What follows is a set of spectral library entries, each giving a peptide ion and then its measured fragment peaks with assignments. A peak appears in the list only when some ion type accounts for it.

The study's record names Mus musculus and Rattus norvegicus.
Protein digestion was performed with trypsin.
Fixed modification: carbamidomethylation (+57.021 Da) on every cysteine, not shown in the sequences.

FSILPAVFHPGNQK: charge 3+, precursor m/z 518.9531
110.072 ... 8 <immonium H>
120.081 ... 100 <immonium F>
129.102 ... 7 <y(1)-H2O>
130.087 ... 7 <y(1)-NH3>
141.103 ... 11 <internal-PA-CO>
147.112 ... 7 <y(1)>
169.097 ... 30 <internal-PA>
173.129 ... 16 <internal-SI-CO>
201.124 ... 15 <internal-SI>
207.112 ... 31 <a(2)>
217.098 ... 10 <b(2)-H2O>
235.108 ... 18 <b(2)>
268.166 ... 18 <internal-PAV>
282.180 ... 6 <internal-LPA>
330.183 ... 26 <b(3)-H2O>
415.236 ... 6 <internal-PAVF>
463.743 ... 8 <y(8)++>
526.264 ... 10 <y(5)-NH3>
543.288 ... 79 <y(5)>
547.791 ... 49 <y(10)++>
552.290 ... 15 <internal-PAVFH>
680.346 ... 15 <y(6)>
827.416 ... 15 <y(7)>
926.484 ... 10 <y(8)>
997.517 ... 10 <y(9)>
1094.576 ... 21 <y(10)>
Match confidence: very strong, 99%

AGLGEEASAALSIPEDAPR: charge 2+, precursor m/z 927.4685
159.077 ... 3 <internal-AS>
175.119 ... 7 <y(1)>
187.071 ... 15 <internal-GE>
242.150 ... 6 <b(3)>
255.143 ... 6 <y(2)-NH3>
272.171 ... 14 <y(2)>
299.171 ... 6 <b(4)>
300.154 ... 4 <internal-LGE>
301.152 ... 3 <internal-ASAA>
316.113 ... 12 <internal-GEE>
343.209 ... 47 <y(3)>
357.176 ... 4 <internal-GLGE>
387.151 ... 5 <internal-GEEA>
400.220 ... 7 <a(5)>
410.202 ... 5 <b(5)-H2O>
428.215 ... 8 <b(5)>
455.216 ... 5 <internal-IPED>
458.238 ... 11 <y(4)>
529.261 ... 4 <a(6)>
539.244 ... 8 <b(6)-H2O>
557.254 ... 8 <b(6)>
610.281 ... 4 <b(7)-H2O>
628.292 ... 7 <b(7)>
684.330 ... 100 <y(6)>
697.315 ... 6 <b(8)-H2O>
715.323 ... 4 <b(8)>
768.353 ... 7 <b(9)-H2O>
786.359 ... 4 <b(9)>
797.411 ... 17 <y(7)>
839.381 ... 5 <b(10)-H2O>
840.388 ... 5 <b(10)-H2O iso1>
857.399 ... 7 <b(10)>
884.445 ... 46 <y(8)>
997.530 ... 32 <y(9)>
998.531 ... 32 <y(9) iso1>
1039.498 ... 3 <b(12)-H2O>
1068.567 ... 36 <y(10)>
1069.571 ... 40 <y(10) iso1>
1226.632 ... 20 <y(12)>
1297.668 ... 14 <y(13)>
1426.714 ... 6 <y(14)>
Match confidence: very strong, 99%

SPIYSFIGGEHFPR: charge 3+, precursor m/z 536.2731
102.055 ... 5 <immonium E>
110.072 ... 11 <immonium H>
120.081 ... 54 <immonium F>
136.076 ... 42 <immonium Y>
157.097 ... 53 <a(2)>
171.113 ... 4 <internal-IG>
175.119 ... 15 <y(1)>
183.149 ... 38 <internal-PI-CO>
185.092 ... 46 <b(2)>
207.113 ... 23 <internal-SF-CO>
211.144 ... 11 <internal-PI>
223.108 ... 9 <internal-YS-CO>
233.092 ... 7 <internal-YS-H2O>
235.108 ... 14 <internal-SF>
249.159 ... 19 <internal-IY-CO>
251.103 ... 10 <internal-YS>
255.145 ... 4 <y(2)-NH3>
272.172 ... 28 <y(2)>
277.155 ... 5 <internal-IY>
278.654 ... 8 <y(4)++>
280.166 ... 6 <b(3)-H2O>
298.176 ... 10 <b(3)>
346.177 ... 6 <internal-IYS-H2O>
364.185 ... 3 <internal-IYS>
374.208 ... 5 <internal-PIY>
380.161 ... 23 <internal-YSF-H2O>
398.169 ... 5 <internal-YSF>
400.196 ... 14 <y(7)++>
419.239 ... 20 <y(3)>
456.739 ... 14 <y(8)++>
530.272 ... 10 <y(9)++>
556.297 ... 21 <y(4)>
573.792 ... 14 <y(10)++>
646.809 ... 3 <y(11)-NH3++>
655.319 ... 12 <y(11)++>
685.339 ... 6 <y(5)>
742.357 ... 16 <y(6)>
782.353 ... 4 <y(7)-NH3>
799.384 ... 100 <y(7)>
912.467 ... 33 <y(8)>
1059.533 ... 13 <y(9)>
1146.579 ... 12 <y(10)>
Match confidence: very strong, 99%

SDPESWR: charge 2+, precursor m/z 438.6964
158.092 ... 7 <y(1)-NH3>
159.091 ... 3 <immonium W>
175.071 ... 29 <a(2)>
175.119 ... 29 <y(1)>
199.108 ... 26 <internal-PE-CO>
203.066 ... 16 <b(2)>
227.102 ... 15 <internal-PE>
246.124 ... 3 <internal-SW-CO>
274.119 ... 3 <internal-SW>
314.135 ... 6 <internal-PES>
328.661 ... 9 <y(5)-H2O++>
337.666 ... 100 <y(5)++>
361.198 ... 5 <y(2)>
431.204 ... 3 <y(3)-NH3>
448.230 ... 68 <y(3)>
559.261 ... 11 <y(4)-H2O>
577.272 ... 73 <y(4)>
657.298 ... 5 <y(5)-NH3>
674.325 ... 87 <y(5)>
Match confidence: very strong, 98%

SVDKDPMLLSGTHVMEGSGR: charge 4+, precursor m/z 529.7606
104.053 ... 29 <immonium M>
110.071 ... 65 <immonium H>
159.113 ... 68 <a(2)>
169.097 ... 14 <b(2)-H2O>
175.119 ... 39 <y(1)>
187.108 ... 23 <b(2)>
239.113 ... 12 <internal-TH>
244.129 ... 14 <internal-DK>
359.155 ... 20 <internal-DKD>
376.195 ... 33 <y(4)>
436.706 ... 42 <y(8)++>
505.236 ... 28 <y(5)>
515.744 ... 22 <y(10)++>
527.252 ... 16 <b(5)-H2O>
545.257 ... 36 <b(5)>
550.253 ... 22 <y(11)-H2O++>
559.255 ... 79 <y(11)++>
606.792 ... 16 <y(12)-H2O++>
615.803 ... 44 <y(12)++>
636.277 ... 100 <y(6)>
642.306 ... 20 <b(6)>
672.340 ... 16 <y(13)++>
735.344 ... 81 <y(7)>
773.343 ... 48 <b(7)>
872.400 ... 26 <y(8)>
886.437 ... 39 <b(8)>
1030.475 ... 13 <y(10)>
Match confidence: very strong, 99%

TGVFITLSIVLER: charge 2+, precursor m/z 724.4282
120.081 ... 20 <immonium F>
131.082 ... 3 <a(2)>
159.077 ... 17 <b(2)>
175.119 ... 17 <y(1)>
187.145 ... 3 <internal-IT-CO>
201.124 ... 3 <internal-LS>
213.160 ... 3 <internal-IV>
215.139 ... 5 <internal-IT>
219.150 ... 3 <internal-VF-CO>
230.149 ... 4 <a(3)>
233.165 ... 15 <internal-FI-CO>
240.135 ... 3 <b(3)-H2O>
247.144 ... 5 <internal-VF>
258.145 ... 55 <b(3)>
261.160 ... 6 <internal-FI>
304.163 ... 8 <y(2)>
344.194 ... 5 <internal-FIT-H2O>
362.207 ... 4 <internal-FIT>
377.217 ... 10 <a(4)>
405.213 ... 16 <b(4)>
413.274 ... 3 <internal-LSIV>
417.246 ... 8 <y(3)>
490.300 ... 6 <a(5)>
500.290 ... 3 <b(5)-H2O>
516.313 ... 10 <y(4)>
518.298 ... 4 <b(5)>
601.333 ... 5 <b(6)-H2O>
629.397 ... 11 <y(5)>
716.429 ... 43 <y(6)>
829.511 ... 34 <y(7)>
912.554 ... 4 <y(8)-H2O>
930.560 ... 100 <y(8)>
1043.643 ... 41 <y(9)>
1190.712 ... 32 <y(10)>
Match confidence: very strong, 99%